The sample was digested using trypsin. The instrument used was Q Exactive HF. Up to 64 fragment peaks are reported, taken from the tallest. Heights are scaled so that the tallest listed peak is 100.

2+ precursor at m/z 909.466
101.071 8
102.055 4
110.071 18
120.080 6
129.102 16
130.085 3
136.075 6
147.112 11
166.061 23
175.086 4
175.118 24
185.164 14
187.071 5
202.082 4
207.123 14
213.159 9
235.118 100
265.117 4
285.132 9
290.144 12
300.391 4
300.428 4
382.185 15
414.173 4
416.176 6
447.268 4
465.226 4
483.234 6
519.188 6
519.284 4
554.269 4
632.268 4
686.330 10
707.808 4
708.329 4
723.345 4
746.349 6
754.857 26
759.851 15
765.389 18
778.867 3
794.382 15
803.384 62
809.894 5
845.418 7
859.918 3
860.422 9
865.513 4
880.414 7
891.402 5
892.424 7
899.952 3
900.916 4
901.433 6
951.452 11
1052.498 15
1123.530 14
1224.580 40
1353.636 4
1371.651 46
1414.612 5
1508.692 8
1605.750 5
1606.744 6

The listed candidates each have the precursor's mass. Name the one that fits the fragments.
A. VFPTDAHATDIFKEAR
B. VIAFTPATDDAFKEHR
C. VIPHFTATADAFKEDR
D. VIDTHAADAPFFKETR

Which one? C, VIPHFTATADAFKEDR. Counting the matched b and y ions gives 2 for A, 5 for B, 17 for C and 5 for D.

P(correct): 0.99
Matched peaks: 102.055 [immonium E], 110.071 [immonium H], 120.080 [immonium F], 175.118 [y(1)], 185.164 [a(2)], 187.071 [int. AD], 207.123 [int. PH-CO], 213.159 [b(2)], 235.118 [int. PH], 285.132 [int. HF], 290.144 [y(2)], 382.185 [int. PHF], 447.268 [b(4)], 483.234 [int. PHFT], 554.269 [int. PHFTA], 686.330 [y(12)(2+)], 746.349 [y(13)-NH3(2+)], 754.857 [y(13)(2+)], 765.389 [y(6)], 794.382 [y(14)-H2O(2+)], 803.384 [y(14)(2+)], 859.918 [y(15)(2+)], 880.414 [y(7)], 951.452 [y(8)], 1052.498 [y(9)], 1123.530 [y(10)], 1224.580 [y(11)], 1353.636 [y(12)-H2O], 1371.651 [y(12)], 1508.692 [y(13)], 1605.750 [y(14)], 1606.744 [y(14) 13C]